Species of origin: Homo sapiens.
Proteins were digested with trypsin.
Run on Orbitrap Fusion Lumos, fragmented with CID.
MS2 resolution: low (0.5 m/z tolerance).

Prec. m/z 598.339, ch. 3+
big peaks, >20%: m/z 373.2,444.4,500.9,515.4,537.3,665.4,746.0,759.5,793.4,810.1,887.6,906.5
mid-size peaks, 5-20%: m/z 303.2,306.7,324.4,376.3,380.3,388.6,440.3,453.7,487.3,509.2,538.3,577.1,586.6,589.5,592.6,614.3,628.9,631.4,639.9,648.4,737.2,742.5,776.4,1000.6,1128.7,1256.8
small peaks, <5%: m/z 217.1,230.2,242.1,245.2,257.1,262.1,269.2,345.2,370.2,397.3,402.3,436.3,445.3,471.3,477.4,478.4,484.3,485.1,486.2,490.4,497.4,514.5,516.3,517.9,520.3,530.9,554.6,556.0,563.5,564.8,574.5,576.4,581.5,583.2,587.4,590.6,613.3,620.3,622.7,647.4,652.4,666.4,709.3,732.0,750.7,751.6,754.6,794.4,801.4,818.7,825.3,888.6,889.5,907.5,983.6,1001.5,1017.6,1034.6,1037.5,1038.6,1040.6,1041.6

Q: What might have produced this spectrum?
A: (+229.16)-ATIPFQLQQPHQR - high, 99%

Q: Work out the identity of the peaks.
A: 303.2 is y2, 306.7 is b4++, 380.3 is b5++, 397.3 is y6++, 402.3 is b2, 440.3 is y3, 444.4 is b6++, 500.9 is b7++, 515.4 is b3, 516.3 is b3 M+1, 517.9 is y8++, 520.3 is y4-NH3, 537.3 is y4, 538.3 is y4 M+1, 592.6 is prec-H2O+++, 628.9 is b9++, 639.9 is y10++, 647.4 is y5-H2O, 665.4 is y5, 666.4 is y5 M+1, 746.0 is b11++, 759.5 is b5, 793.4 is y6, 794.4 is y6 M+1, 810.1 is b12++, 887.6 is b6, 888.6 is b6 M+1, 906.5 is y7, 907.5 is y7 M+1, 1000.6 is b7, 1001.5 is b7 M+1, 1034.6 is y8, 1128.7 is b8, 1256.8 is b9

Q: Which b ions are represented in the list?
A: b2, b3, b4, b5, b6, b7, b8, b9, b11 and b12.

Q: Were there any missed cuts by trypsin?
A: None.

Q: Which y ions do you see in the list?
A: y2, y3, y4, y5, y6, y7, y8 and y10.